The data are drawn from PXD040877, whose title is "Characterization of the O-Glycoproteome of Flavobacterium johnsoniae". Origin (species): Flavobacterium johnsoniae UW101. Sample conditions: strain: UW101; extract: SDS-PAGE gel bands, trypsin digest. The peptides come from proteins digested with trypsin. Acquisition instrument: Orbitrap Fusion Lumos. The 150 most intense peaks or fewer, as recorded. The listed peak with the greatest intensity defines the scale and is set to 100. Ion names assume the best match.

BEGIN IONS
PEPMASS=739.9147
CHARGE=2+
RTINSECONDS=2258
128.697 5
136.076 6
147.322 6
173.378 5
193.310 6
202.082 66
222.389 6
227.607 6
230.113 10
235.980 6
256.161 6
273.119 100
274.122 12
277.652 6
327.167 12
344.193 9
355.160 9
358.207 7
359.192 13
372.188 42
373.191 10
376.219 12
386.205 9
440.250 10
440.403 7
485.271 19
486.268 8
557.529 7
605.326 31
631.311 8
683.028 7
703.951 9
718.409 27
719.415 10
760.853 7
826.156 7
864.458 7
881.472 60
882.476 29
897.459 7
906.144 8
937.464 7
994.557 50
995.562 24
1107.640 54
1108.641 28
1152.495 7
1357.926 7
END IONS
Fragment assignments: 376.219 y3+ +QTK, 605.326 y5+ +TQ, 718.409 y6+ +I, 881.472 y7+ +Y, 994.557 y8+ +L, 1107.640 y9+ +I, 202.082 b2+ +SN, 273.119 b3+ +A, 372.188 b4+ +V, 485.271 b5+ +I, 358.207 y3-H2O+, 359.192 y3-NH3+, 486.268 y4-H2O+, 355.160 b4-NH3+, 344.193 a4+, 230.113 TQ internal, 136.076 Imm-Y, 274.122 b3+ isotope, 373.191 b4+ isotope, 719.415 y6+ isotope, 882.476 y7+ isotope, 995.562 y8+ isotope, 1108.641 y9+ isotope
Peptide: SNAVILYITQQTK - confident
PTMs: none | Precursor mass error: +0.5 ppm | Backbone bonds with an ion: 8 of 12 | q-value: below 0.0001 | Observed mass: 1477.815 Da | Residues whose order the peaks leave open: S1-N2, T9-Q10, Q11-K13